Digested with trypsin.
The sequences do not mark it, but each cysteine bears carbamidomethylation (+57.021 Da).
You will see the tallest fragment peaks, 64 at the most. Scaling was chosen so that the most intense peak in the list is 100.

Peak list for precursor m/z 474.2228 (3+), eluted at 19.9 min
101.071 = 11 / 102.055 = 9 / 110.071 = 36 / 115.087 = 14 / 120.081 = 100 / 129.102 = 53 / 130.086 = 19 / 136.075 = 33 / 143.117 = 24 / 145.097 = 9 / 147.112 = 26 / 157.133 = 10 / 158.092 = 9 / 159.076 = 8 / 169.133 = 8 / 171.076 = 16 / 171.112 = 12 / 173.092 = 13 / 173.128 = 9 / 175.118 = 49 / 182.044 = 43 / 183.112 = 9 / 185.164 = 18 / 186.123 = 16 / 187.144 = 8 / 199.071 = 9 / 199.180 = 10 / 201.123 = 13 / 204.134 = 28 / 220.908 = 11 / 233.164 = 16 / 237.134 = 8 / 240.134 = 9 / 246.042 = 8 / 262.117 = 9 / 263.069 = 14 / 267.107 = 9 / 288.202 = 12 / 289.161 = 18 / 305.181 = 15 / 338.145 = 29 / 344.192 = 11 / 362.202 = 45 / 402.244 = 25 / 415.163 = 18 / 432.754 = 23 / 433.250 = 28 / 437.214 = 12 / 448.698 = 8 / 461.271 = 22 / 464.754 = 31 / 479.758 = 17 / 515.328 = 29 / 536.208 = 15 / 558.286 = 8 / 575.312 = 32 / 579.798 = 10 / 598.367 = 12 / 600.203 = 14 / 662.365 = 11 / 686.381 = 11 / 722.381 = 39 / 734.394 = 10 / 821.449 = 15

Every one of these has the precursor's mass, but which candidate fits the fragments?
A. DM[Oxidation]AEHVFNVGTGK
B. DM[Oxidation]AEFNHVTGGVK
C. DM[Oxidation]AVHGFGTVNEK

The answer is A.

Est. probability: 0.99
Fragment annotation:
y1 +K	147.112
y2 +G	204.134
y3 +T	305.181
y4 +G	362.202
y5 +V	461.271
y6 +N	575.312
y7 +F	722.381
y8 +V	821.449
y9++ +H	479.758
y11++ +AE	579.798
b2 +DM[Oxidation]	263.069
b5 +AEH	600.203
y1-H2O	129.102
y1-NH3	130.086
y2-H2O	186.123
y4-H2O	344.192
y4-NH3++	173.092
y6-NH3	558.286
b2-CH4SO	199.071
b5-CH4SO	536.208
AEH internal	338.145
AEHV internal	437.214
E immonium	102.055
H immonium	110.071
F immonium	120.081